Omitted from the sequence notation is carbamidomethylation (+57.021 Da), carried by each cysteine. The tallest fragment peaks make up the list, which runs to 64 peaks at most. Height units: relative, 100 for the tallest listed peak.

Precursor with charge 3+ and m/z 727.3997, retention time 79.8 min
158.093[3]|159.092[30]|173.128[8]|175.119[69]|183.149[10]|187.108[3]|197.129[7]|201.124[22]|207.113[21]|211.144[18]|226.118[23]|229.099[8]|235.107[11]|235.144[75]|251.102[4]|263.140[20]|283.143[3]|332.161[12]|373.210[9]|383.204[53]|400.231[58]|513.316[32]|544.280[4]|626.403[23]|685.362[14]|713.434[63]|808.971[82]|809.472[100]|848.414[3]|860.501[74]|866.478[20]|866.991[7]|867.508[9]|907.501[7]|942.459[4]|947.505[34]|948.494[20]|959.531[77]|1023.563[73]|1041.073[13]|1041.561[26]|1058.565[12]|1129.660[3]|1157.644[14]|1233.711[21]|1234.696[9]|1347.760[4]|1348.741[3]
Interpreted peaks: 175.12 y1 +R; 400.23 y3 +PQ; 513.32 y4 +L; 626.40 y5 +L; 713.43 y6 +S; 860.50 y7 +F; 1023.56 y8 +Y; 1233.71 y10 +PL; 1347.76 y11 +N; 808.97 y13^2 +IR; 866.48 y14^2 +D; 959.53 y16^2 +SV; 1041.07 y17^2 +Y; 263.14 b2 +VY; 947.51 b8; 1157.64 b10 +PL; 158.09 y1-NH3; 383.20 y3-NH3; 907.50 y15-NH3^2; 332.16 b3-H2O; 235.14 a2; 173.13 internal SL-CO; 183.15 internal PL-CO; 187.11 internal SV; 201.12 internal SL; 207.11 internal FS-CO; 211.14 internal PL; 226.12 internal PQ; 235.11 internal FS; 251.10 internal YS; 809.47 y13^2 M+1
Rank 1: VYSVDIRNPLYFSLLPQR (firm)
Mods: none; Molecular formula: C102H158N26O27; Error: -0.8 ppm; Matched intensity: 86%; Bonds covered: 13 of 17; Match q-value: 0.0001; Order not fixed by the main ion series: S3-V4, I6-R7, P9-L10, P16-Q17

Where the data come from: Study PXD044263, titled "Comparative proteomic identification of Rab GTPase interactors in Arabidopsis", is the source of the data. The sample originates from Arabidopsis thaliana. Sample details: strain: Col-0; material: roots; treatment: naphthyl acetic acid; dose: 5 µM; time: 3 days after treatment (17 days growth); medium: 0.3x Murashige and Skoog, 1% sucrose, liquid; extract: anti-GFP co-immunoprecipitation of crosslinked microsomes. Protein cleavage by trypsin. Analysis was carried out on Q Exactive.